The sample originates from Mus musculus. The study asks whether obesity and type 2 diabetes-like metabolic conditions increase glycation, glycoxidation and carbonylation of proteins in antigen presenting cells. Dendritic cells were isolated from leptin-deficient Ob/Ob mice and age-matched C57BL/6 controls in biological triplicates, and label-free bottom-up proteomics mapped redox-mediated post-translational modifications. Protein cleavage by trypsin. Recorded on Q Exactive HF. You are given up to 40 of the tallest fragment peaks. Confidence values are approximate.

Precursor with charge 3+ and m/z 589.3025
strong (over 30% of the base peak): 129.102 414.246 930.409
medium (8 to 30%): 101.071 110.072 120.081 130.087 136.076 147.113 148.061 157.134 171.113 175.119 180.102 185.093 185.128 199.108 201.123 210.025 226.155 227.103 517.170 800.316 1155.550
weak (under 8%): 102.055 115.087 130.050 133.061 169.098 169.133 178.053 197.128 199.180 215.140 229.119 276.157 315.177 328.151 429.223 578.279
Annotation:
175.12 y1+ +R
414.25 y4+ +PAA
930.41 y9+
1155.55 y11+ +PK
578.28 y11++
171.11 b2+ +LG
328.15 internal PET
517.17 internal PSC(+57.02)GD
102.06 imm. E
Suggested sequence: LGIPETPKPSC(+57.02)GDPAAR (prob. 85%) / another sequence or form (prob. 15%)
PTMs: carbamidomethylation on C11; Elemental formula: C75H124N22O25S; Theoretical neutral mass: 1764.8829 Da; Precursor mass error: +1.6 ppm; Intensity explained: 39%; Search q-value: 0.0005; Cleavage: one end was not made by the enzyme; Residues whose order the peaks leave open: L1-G2, I3-T6, P7-K8, P9-D13, P14-A16